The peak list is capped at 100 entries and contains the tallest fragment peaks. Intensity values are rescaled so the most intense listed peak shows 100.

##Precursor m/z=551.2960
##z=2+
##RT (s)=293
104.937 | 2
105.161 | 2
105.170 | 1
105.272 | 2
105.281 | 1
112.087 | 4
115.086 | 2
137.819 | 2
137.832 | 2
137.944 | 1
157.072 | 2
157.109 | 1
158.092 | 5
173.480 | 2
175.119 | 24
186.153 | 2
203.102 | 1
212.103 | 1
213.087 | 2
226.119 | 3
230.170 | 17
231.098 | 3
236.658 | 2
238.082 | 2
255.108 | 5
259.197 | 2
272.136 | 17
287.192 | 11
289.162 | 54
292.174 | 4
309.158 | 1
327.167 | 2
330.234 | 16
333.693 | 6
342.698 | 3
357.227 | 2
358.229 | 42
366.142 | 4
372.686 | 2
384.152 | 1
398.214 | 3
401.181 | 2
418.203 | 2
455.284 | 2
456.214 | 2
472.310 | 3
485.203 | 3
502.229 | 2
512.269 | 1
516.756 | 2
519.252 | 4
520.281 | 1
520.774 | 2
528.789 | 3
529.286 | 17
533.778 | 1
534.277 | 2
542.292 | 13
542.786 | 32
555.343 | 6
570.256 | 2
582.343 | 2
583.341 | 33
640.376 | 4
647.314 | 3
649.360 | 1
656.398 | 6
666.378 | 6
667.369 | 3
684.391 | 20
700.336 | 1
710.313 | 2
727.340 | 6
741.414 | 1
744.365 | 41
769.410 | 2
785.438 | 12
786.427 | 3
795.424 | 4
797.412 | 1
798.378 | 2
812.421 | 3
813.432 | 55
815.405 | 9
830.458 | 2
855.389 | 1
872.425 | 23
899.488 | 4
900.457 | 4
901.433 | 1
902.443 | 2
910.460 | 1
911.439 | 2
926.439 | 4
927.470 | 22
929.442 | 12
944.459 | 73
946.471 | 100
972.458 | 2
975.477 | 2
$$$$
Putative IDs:
1. (tmt)-GAPQTENR, probability 99%
Mods: a TMT 6/10/11-plex tag on the N-terminus
Formula: C42[13C]4H77N14[15N]O16
Calculated monoisotopic mass: 1100.5777 Da
Error: -0.3 ppm
Bond coverage: 7 of 7
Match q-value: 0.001
Protein match: Uncharacterized protein (CHLRE_12g554100v5, A0A2K3D5Y3)
Location: 174-181
Neutral mass: 1100.577 Da
Stretches of unproven order: none
Fragment matches: y(1) at 175.119, y(2) at 289.162, y(3) at 418.203, y(4) at 519.252, y(5) at 647.314, y(6) at 744.365, y(6)(2+) at 372.686, y(7) at 815.405, b(1) at 287.192, b(2) at 358.229, b(3) at 455.284, b(4) at 583.341, b(5) at 684.391, b(6) at 813.432, b(7) at 927.470, y(1)-H2O at 157.109, y(1)-NH3 at 158.092, y(2)-NH3 at 272.136, y(3)-NH3 at 401.181, y(4)-NH3 at 502.229, y(6)-NH3 at 727.340, y(7)-NH3 at 798.378, b(5)-H2O at 666.378, b(5)-NH3 at 667.369, b(6)-H2O at 795.424, a(1) at 259.197, a(2) at 330.234, a(4) at 555.343, a(6) at 785.438, parent-H2O(2+) at 542.292, parent-NH3(2+) at 542.786, internal TE-CO at 203.102, internal TE-H2O at 213.087, internal PQ at 226.119, internal TE at 231.098, internal PQT-H2O at 309.158, internal PQT at 327.167, internal PQTEN at 570.256, immonium R-NH3 at 112.087, intact tag at 230.170

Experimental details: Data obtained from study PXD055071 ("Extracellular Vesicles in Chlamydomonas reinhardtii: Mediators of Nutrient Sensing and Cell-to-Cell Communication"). The biological source of the sample is Chlamydomonas reinhardtii. Experimental condition: material: extracellular vesicles from culture medium. Proteolytic enzyme: trypsin. Measured on Orbitrap Fusion (HCD).